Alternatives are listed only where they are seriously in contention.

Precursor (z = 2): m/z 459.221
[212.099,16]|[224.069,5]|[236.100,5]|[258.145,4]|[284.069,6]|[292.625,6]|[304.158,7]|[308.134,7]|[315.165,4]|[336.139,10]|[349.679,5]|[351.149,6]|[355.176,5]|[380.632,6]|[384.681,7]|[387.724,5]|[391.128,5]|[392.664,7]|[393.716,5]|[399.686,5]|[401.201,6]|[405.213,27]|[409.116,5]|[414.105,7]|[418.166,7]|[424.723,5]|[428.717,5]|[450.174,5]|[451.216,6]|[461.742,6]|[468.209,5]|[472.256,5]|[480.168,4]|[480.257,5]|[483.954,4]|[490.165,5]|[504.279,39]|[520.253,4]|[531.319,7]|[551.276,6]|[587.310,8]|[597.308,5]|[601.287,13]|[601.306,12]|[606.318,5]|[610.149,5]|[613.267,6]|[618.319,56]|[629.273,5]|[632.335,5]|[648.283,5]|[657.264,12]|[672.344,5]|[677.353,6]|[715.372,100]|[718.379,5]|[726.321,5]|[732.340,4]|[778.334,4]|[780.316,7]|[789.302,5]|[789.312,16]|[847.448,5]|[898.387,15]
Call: SDPNVTER
Match confidence: secure, 99%
Molecular formula: C36H60N12O16
Bonds covered: 5 of 7
Protein match: TonB-dependent receptor (CCNA_03023, A0A0H3CAJ6)
Measured neutral mass: 916.427 Da
Order taken from the database: S1-D2, E7-R8
Ion assignments:
304.158 y2
315.165 internal NVT
349.679 y6-NH3++
405.213 y3
504.279 y4
601.287 y5-NH3
618.319 y5
715.372 y6

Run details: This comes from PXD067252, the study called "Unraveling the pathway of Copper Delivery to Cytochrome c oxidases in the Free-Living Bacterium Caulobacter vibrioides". Species: Caulobacter vibrioides NA1000. Conditions of this sample: strain: NA1000; material: whole cells. The peptides result from digestion with trypsin. Spectra were acquired on timsTOF Pro.